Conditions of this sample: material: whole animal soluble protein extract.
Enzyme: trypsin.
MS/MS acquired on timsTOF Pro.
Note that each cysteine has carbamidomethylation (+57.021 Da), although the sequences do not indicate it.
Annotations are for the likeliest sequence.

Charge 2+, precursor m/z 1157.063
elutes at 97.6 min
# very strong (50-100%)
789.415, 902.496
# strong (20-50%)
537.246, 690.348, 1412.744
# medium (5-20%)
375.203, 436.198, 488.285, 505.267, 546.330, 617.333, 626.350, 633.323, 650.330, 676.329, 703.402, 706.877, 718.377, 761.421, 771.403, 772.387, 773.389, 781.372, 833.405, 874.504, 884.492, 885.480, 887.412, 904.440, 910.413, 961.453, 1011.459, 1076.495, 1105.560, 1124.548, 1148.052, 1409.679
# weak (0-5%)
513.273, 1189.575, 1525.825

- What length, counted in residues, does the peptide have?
  It contains 20 residues.

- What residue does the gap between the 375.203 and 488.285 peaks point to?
  The two peaks differ by 113.082; this matches leucine or isoleucine (L/I), residue mass 113.084.

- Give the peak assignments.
  375.203 -> b3; 436.198 -> y3; 488.285 -> b4; 537.246 -> y4; 617.333 -> b5; 650.330 -> y5; 718.377 -> b6; 781.372 -> y6; 833.405 -> b7; 887.412 -> b8-17; 904.440 -> b8; 910.413 -> y7; 1011.459 -> y8; 1076.495 -> b10; 1124.548 -> y9; 1148.052 -> precursor-18^2+; 1189.575 -> b11; 1409.679 -> y12

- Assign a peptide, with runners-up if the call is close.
  FLNLETDAGDILTEMITCTR, probability 99%
Likely interfering peptide: YIIDQGVIPPLCELLSVADAK, charge 2, m/z 1157.62; its peaks: 505.267 -> b4; 633.323 -> b5; 690.348 -> b6; 703.402 -> y7; 789.415 -> b7; 902.496 -> b8; 1105.560 -> y10; 1412.744 -> y13; 1525.825 -> y14